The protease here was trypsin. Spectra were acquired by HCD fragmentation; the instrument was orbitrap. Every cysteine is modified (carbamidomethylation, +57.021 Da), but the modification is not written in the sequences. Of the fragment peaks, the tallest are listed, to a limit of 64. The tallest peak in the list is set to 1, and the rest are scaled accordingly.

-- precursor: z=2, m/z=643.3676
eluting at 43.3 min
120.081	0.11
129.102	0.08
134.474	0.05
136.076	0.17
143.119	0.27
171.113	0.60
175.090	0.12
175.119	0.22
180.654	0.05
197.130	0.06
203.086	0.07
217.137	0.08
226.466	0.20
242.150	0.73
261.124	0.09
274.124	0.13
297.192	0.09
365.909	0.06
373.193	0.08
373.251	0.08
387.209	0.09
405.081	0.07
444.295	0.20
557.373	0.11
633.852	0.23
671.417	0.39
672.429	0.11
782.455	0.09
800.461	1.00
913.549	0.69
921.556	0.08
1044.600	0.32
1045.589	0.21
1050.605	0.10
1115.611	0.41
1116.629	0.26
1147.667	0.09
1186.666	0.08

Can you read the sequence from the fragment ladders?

A neutral mass of 1284.721 Da follows from the precursor at m/z 643.3676 with charge 2+.

y ladder, read from the C-terminal end, beginning with water plus a proton (19.018):
y1 175.119: +156.101 = R
y3 373.251: +198.132 = perhaps V + V
y4 444.295: +71.044 = A
y5 557.373: +113.078 = L/I
y6 671.417: +114.044 = N
y7 800.461: +129.044 = E
y8 913.549: +113.088 = L/I
y9 1044.600: +131.051 = M
y11 1186.666: +142.066 = perhaps A + A
From the last y ion up to MH+: 99.06 = V

b series, read from the N-terminus, starting from a proton (1.007):
b2 171.113: +170.106 = a gap consistent with A + V, or G + L/I
b3 242.150: +71.037 = A
b4 373.193: +131.043 = M

The complement of y 1186.666 lies 71.04 from b 171.113: A

Putting the steps together: VAAMLENLA<198.132>R. This is not a full sequence. Mass does not tell L from I, so L stands for either.

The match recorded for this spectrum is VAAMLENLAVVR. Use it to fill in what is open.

Gap 198.132 -> VV (198.137)
Calculated mass 1284.722 Da; observed 1284.721 Da.

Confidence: 99%
Ion assignments: 800.461 [y7], 242.150 [b3], 913.549 [y8], 171.113 [b2], 1115.611 [y10], 671.417 [y6], 1044.600 [y9], 143.119 [a2], 175.119 [y1], 444.295 [y4], 274.124 [int. AAM], 175.090 [int. AM-CO], 557.373 [y5], 782.455 [y7-H2O], 1186.666 [y11], 373.251 [y3], 373.193 [b4], 203.086 [int. AM]